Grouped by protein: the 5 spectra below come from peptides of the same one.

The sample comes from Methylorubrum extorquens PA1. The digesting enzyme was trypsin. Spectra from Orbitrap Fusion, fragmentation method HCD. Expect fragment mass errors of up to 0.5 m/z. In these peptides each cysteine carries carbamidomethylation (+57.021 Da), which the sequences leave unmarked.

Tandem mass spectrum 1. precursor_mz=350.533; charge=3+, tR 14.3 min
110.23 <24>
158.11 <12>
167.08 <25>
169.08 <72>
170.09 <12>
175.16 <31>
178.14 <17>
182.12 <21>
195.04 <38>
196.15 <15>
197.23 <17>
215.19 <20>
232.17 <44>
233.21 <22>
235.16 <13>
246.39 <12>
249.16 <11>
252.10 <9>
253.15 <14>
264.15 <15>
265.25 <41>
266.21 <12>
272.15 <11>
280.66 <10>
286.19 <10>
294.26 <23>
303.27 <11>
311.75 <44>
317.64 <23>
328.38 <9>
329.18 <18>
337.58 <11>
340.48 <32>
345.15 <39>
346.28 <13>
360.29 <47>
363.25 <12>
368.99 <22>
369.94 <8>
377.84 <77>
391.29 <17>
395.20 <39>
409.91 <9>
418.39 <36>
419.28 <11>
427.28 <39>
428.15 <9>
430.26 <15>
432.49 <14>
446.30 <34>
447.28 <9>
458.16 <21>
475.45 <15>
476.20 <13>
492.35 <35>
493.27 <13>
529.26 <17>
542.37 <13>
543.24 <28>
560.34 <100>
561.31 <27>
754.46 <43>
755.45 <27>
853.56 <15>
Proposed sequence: VPVGHNTLGR
Reliability: 99%
Marked peaks:
ion	m/z
y1	175.16
y2	232.17
y3	345.15
y4	446.30
y5	560.34
y5^2+	280.66
y7	754.46
y7^2+	377.84
y8	853.56
y8^2+	427.28
b2	197.23
b8^2+	409.91
y1-17	158.11
y2-17	215.19
a2	169.08
Imm-H	110.23
y4 13C	447.28
y5 13C	561.31
y7 13C	755.45

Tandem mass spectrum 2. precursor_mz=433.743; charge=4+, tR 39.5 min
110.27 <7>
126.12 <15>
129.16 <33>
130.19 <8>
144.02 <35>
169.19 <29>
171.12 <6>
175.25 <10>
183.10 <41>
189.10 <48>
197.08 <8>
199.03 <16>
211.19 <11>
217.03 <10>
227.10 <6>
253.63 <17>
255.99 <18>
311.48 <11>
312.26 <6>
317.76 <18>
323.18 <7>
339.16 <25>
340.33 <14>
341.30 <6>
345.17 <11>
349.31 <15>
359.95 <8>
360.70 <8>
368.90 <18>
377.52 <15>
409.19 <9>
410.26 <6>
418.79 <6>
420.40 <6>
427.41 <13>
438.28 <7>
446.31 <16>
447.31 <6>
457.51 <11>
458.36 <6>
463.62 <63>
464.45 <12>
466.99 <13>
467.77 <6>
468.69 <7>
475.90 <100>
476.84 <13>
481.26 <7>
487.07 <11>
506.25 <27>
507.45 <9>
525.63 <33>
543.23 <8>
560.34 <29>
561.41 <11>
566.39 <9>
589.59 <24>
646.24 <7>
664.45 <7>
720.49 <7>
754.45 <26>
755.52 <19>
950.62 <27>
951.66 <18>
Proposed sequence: DTGAPIKVPVGHNTLGR
Reliability: 99%
Marked peaks:
ion	m/z
y1	175.25
y4	446.31
y5	560.34
y6^2+	349.31
y7	754.45
y8^2+	427.41
y9	950.62
y9^2+	475.90
y9^3+	317.76
y10^2+	525.63
y11^2+	589.59
y12^2+	646.24
y15^3+	506.25
b2	217.03
y5-17	543.23
b2-18	199.03
a2	189.10
y3 or b4	345.17
y13^3+ or b14^3+	463.62
Imm-H	110.27
y4 13C	447.31
y5 13C	561.41
y9 13C	951.66

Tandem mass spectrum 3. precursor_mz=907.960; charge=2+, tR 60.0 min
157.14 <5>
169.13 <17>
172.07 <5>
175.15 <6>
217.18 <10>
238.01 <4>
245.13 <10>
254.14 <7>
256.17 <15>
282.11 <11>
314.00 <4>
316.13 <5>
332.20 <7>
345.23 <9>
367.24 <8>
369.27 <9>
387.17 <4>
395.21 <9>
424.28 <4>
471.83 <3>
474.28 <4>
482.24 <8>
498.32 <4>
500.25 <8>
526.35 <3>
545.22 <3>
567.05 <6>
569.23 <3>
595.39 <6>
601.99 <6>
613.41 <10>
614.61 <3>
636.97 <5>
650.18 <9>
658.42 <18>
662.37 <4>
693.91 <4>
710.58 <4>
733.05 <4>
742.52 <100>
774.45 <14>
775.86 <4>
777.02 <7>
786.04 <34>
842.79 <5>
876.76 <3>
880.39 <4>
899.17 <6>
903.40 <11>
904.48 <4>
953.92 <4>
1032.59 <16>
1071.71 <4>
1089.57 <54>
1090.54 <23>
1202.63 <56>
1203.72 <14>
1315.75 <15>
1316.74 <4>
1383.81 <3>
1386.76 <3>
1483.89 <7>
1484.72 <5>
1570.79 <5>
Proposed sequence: MLSPAILGEEHYEVAR
Reliability: 99%
Marked peaks:
ion	m/z
y1	175.15
y3	345.23
y4	474.28
y6	774.45
y7	903.40
y8	1032.59
y9	1089.57
y9^2+	545.22
y10	1202.63
y10^2+	601.99
y11	1315.75
y11^2+	658.42
y12	1386.76
y12^2+	693.91
y13	1483.89
y13^2+	742.52
y14	1570.79
y14^2+	786.04
b2	245.13
b3	332.20
b5	500.25
b6	613.41
y1-18	157.14
b5-18	482.24
b6-18	595.39
a2	217.18
precursor-18^2+	899.17
y7 13C	904.48
y9 13C	1090.54
y10 13C	1203.72
y11 13C	1316.74
y13 13C	1484.72

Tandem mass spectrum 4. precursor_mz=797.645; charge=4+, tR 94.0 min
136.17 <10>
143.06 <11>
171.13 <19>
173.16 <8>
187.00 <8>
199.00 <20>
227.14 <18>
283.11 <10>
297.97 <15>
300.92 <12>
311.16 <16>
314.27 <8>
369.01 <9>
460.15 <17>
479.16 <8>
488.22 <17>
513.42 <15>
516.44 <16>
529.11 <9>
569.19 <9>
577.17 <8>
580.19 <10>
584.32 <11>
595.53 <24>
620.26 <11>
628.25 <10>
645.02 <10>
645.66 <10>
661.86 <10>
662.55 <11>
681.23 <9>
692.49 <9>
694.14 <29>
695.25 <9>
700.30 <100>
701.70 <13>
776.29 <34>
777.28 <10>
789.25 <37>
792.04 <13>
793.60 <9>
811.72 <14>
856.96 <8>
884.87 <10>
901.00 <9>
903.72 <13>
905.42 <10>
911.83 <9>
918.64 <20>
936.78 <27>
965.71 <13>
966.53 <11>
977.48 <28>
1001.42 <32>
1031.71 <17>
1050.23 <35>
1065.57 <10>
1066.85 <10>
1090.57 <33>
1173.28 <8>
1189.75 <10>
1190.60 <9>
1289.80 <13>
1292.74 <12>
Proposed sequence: GLVEGKYDDLPEAAFYMVGTIEDAQEKAK
Reliability: 99%
Marked peaks:
ion	m/z
y7	789.25
y8	918.64
y9	1031.71
y9^2+	516.44
y11	1189.75
y12^2+	645.02
y14^2+	792.04
y16^2+	901.00
y17^2+	936.78
y18^2+	1001.42
y19^3+	700.30
y21^3+	776.29
b2	171.13
b6	584.32
b9	977.48
b10	1090.57
b16^2+	884.87
a2	143.06
Imm-Y	136.17

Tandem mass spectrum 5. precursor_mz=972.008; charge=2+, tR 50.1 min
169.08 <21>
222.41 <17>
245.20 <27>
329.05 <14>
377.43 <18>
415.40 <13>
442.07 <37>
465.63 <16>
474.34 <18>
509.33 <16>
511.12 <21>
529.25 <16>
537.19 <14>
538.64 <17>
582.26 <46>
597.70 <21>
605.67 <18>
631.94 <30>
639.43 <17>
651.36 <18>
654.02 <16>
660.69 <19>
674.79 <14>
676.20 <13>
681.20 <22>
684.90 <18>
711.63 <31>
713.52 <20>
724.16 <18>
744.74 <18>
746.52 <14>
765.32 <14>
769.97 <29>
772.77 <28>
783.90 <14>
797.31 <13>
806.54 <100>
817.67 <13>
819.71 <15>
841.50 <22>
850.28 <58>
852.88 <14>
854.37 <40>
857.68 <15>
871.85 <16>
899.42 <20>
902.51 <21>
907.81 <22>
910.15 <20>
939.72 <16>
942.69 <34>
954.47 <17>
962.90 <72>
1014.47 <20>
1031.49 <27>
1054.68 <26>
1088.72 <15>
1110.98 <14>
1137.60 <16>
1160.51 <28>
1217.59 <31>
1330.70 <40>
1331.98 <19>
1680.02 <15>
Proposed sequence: MLSPAILGEEHYEVARK
Reliability: 99%
Marked peaks:
ion	m/z
y7	902.51
y8	1031.49
y9	1160.51
y10	1217.59
y11	1330.70
y14^2+	806.54
y15^2+	850.28
b2	245.20
y8-17	1014.47
y12-18^2+	713.52
y6 or b8-18	765.32
precursor-18^2+	962.90

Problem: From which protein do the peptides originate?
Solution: ATP synthase subunit beta (atpD, A0A1S1P256).

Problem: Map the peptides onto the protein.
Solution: DTGAPIKVPVGHNTLGR (81-97), VPVGHNTLGR (88-97), MLSPAILGEEHYEVAR (366-381), MLSPAILGEEHYEVARK (366-382), GLVEGKYDDLPEAAFYMVGTIEDAQEKAK (452-480).

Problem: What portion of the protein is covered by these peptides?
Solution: 63/485 residues (13%).